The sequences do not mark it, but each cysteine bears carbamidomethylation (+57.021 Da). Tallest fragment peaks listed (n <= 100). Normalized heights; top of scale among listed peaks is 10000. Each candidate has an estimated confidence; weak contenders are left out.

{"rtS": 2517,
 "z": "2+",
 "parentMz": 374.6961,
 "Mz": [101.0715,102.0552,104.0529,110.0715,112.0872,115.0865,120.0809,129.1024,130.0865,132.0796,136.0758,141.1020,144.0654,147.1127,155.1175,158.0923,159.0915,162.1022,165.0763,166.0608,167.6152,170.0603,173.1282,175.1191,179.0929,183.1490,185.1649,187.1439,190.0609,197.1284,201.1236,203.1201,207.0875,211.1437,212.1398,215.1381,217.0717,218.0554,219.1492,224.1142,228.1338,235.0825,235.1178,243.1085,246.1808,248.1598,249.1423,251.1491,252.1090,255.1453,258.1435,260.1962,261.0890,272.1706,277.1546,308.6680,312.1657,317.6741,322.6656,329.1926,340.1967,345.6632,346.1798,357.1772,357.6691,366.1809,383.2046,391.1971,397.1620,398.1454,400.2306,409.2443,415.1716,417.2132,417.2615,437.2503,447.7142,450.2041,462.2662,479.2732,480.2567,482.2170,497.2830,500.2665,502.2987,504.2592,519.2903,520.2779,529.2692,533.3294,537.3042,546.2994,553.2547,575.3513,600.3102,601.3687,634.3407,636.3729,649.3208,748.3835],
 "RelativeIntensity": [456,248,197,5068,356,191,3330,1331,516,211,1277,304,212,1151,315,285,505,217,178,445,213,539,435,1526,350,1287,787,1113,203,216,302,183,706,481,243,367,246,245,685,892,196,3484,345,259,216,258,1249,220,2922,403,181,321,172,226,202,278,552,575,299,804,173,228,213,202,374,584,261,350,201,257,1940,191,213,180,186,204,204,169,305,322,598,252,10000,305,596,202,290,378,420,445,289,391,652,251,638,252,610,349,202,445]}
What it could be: {"NHPAGPR": "99%"}
Modified residues: none | Error: +0.0 ppm | Share of listed intensity explained: 51% | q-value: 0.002 | Protein's organism: Mus musculus | Precursor neutral mass: 747.378 Da | Specificity: one end was not made by the enzyme | Order not shown by the fragments: none
Explained peaks:
175.12	y1
272.17	y2
329.19	y3
400.23	y4
497.28	y5
249.14	y5(2+)
634.34	y6
317.67	y6(2+)
252.11	b2
158.09	y1-NH3
255.15	y2-NH3
312.17	y3-NH3
383.20	y4-NH3
480.26	y5-NH3
235.08	b2-NH3
224.11	a2
366.18	precursor-NH3(2+)
748.38	precursor
235.12	int(HP)
110.07	imm. H
112.09	imm. R-NH3

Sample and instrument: organism=Mus musculus. The sample: genotype: wild type; material: kidney; extract: integral membrane fraction (carbonate-extracted); time: adult. Digestion of the proteins employed trypsin.